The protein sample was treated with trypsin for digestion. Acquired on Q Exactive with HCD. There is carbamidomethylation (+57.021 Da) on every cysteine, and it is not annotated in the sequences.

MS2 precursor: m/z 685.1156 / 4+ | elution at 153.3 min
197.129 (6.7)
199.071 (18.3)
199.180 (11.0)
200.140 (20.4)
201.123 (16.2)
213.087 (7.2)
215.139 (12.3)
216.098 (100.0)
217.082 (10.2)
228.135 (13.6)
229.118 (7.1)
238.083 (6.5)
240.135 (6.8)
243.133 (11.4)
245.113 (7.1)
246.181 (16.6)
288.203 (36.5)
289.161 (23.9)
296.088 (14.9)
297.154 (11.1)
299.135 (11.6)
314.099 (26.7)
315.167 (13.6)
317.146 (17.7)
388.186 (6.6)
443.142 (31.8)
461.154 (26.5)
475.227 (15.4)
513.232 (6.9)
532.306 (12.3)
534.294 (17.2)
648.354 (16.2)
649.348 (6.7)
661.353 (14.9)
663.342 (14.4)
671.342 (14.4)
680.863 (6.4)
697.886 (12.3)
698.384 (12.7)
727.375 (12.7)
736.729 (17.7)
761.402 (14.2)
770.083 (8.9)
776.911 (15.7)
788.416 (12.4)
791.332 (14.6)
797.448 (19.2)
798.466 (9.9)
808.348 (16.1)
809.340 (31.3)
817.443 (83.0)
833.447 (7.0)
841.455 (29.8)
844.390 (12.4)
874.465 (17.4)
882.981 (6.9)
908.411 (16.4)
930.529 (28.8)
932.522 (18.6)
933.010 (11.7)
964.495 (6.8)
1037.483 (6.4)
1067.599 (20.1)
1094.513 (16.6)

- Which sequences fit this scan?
  - SQTNVSEKVQEIVVEHLGVEASQVK [high]

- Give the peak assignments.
  216.098: b2 | 817.443: y8 | 841.455: y23^3 | 930.529: y9 | 200.140: int. VQ-CO | 932.522: y17^2 | 199.071: b2-NH3 | 736.729: y20^3 | 317.146: b3 | 874.465: y16-NH3^2 | 534.294: y10^2 | 246.181: y2 | 648.354: y12^2 | 201.123: int. VE-CO | 661.353: y6 | 663.342: b12-H2O^2 | 228.135: int. VQ | 315.167: int. TNV | 698.384: y13^2+i | 532.306: y5 | 215.139: int. EI-CO | 697.886: y13^2 | 299.135: b3-H2O | 243.133: int. EI | 297.154: int. TNV-H2O | 217.082: int. SE | 229.118: int. VE | 882.981: y16^2 | 513.232: b5-NH3 | 680.863: p-NH3^4

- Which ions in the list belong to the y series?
  y2, y5, y6, y8, y9, y10, y12, y13, y16, y17, y20 and y23.

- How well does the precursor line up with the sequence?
  The m/z should be 685.1146 in theory, so the error is +1.4 ppm.

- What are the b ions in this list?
  b2 and b3.

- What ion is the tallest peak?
  m/z 216.098 is labelled b2, which refers to the first 2 residues (SQ), charge 1+.